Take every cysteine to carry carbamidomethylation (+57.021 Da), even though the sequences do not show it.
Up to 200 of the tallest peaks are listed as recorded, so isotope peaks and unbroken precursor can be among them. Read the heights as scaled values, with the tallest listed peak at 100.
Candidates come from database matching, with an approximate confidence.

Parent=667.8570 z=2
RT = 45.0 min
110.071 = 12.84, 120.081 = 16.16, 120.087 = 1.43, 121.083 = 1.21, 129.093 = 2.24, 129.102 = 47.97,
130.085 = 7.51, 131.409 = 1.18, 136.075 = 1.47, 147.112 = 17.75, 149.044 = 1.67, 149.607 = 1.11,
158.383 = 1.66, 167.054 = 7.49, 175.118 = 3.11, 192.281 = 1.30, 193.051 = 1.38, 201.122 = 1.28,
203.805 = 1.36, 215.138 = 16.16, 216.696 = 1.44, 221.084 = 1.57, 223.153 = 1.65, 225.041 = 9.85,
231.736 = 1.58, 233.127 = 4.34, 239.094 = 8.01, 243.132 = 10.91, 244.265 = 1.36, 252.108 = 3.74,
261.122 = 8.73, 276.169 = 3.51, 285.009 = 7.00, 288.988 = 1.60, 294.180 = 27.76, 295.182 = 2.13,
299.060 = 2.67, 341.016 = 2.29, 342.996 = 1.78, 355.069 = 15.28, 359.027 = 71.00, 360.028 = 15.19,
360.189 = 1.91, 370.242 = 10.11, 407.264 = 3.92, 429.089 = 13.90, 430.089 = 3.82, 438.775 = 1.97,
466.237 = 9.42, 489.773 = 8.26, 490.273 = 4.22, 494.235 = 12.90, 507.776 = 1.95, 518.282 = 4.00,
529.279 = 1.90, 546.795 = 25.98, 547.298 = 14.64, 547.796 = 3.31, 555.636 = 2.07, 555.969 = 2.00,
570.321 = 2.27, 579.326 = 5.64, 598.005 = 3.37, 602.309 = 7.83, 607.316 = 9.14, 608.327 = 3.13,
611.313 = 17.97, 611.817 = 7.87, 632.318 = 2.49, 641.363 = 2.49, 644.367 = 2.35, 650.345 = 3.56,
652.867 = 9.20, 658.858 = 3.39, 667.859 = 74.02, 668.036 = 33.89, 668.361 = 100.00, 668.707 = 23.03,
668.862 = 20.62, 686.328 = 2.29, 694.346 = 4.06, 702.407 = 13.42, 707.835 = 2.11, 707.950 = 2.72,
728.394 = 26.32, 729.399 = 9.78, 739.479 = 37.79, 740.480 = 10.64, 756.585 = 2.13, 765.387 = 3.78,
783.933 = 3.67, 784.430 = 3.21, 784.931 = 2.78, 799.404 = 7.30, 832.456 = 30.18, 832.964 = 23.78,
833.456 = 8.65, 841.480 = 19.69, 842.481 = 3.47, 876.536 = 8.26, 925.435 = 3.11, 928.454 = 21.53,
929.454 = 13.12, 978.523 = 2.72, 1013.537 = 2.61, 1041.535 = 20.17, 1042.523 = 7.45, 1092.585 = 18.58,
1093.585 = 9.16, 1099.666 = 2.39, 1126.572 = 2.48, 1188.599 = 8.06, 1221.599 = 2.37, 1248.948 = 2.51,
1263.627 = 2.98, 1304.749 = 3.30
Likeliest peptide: LEGGHISAYLFK [confident]
Modifications: none
Molecular formula: C63H95N15O17
Calculated monoisotopic mass: 1333.7030 Da
Precursor error: -2.7 ppm
Protein's organism: Homo sapiens
Labelled peaks: 668.361 precursor++ 13C, 667.859 precursor++, 129.102 y1-H2O, 294.180 y2, 728.394 y6, 546.795 y10++, 928.454 b9, 668.862 precursor++ 13C2, 1041.535 b10, 841.480 y7, 1092.585 y10, 611.313 y11++, 147.112 y1, 120.081 imm(F), 215.138 a2, 547.298 y10++ 13C, 929.454 b9 13C, 494.235 b5, 110.071 imm(H), 243.132 b2, 729.399 y6 13C, 466.237 a5, 1093.585 y10 13C, 607.316 b6, 489.773 y8++, 1188.599 b11, 611.817 y11++ 13C, 602.309 y11-H2O++, 130.085 y1-NH3, 579.326 a6, 490.273 y8++ 13C, 694.346 b7, 518.282 y9++, 407.264 y3, 765.387 b8, 252.108 int GGH, 276.169 y2-H2O, 842.481 y7 13C, 658.858 precursor-H2O++, 547.796 y10++ 13C2, 1013.537 a10, 641.363 y5, 570.321 y4, 295.182 y2 13C, 136.075 imm(Y), 201.122 int IS, 121.083 imm(F) 13C

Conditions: Taxonomy: Homo sapiens. The fragments were produced by HCD.